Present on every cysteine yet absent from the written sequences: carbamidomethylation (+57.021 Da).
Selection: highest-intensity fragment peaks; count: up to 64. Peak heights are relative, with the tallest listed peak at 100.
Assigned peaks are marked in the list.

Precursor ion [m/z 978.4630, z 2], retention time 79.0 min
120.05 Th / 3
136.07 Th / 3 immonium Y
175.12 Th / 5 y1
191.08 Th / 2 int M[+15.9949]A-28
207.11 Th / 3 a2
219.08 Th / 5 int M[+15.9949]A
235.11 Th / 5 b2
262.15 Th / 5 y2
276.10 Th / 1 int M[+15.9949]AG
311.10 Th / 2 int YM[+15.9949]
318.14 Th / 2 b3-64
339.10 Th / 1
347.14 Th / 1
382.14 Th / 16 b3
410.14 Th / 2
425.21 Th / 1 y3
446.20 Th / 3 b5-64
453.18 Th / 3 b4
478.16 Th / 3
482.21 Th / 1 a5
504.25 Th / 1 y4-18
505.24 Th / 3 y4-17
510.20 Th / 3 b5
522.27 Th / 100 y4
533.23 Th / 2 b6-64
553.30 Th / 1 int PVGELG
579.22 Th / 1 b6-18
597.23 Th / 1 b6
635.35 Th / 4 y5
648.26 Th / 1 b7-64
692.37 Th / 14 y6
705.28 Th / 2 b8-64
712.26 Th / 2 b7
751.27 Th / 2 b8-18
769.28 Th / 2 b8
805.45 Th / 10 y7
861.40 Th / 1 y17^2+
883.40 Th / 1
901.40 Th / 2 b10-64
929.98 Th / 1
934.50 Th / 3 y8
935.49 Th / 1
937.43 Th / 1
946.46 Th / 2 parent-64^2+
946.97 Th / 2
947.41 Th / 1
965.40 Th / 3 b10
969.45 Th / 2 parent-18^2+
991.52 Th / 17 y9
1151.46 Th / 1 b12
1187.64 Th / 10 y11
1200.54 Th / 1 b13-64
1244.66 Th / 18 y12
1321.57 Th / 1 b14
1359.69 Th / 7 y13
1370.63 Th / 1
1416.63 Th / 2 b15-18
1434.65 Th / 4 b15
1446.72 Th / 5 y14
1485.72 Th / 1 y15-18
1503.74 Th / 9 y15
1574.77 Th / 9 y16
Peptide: AYM[+15.9949]AGSDGPVGELGIPYSR [near certain]
PTMs: oxidation on M3; Chemical formula: C85H130N22O29S; Calculated monoisotopic mass: 1954.9095 Da; Precursor mass error: +1.0 ppm; Backbone bonds with an ion: 16 of 18; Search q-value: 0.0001; Protein: Caprin-1 dimerization domain-containing protein (MARPO_0083s0034, A0A2R6WJM5); Stretches of unproven order: A1-Y2, P9-V10

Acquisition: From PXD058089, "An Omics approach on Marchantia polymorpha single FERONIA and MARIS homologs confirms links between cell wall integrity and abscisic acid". The sample was sourced from Marchantia polymorpha. Digestion protease: trypsin. Spectra were recorded on Q Exactive Plus using HCD fragmentation.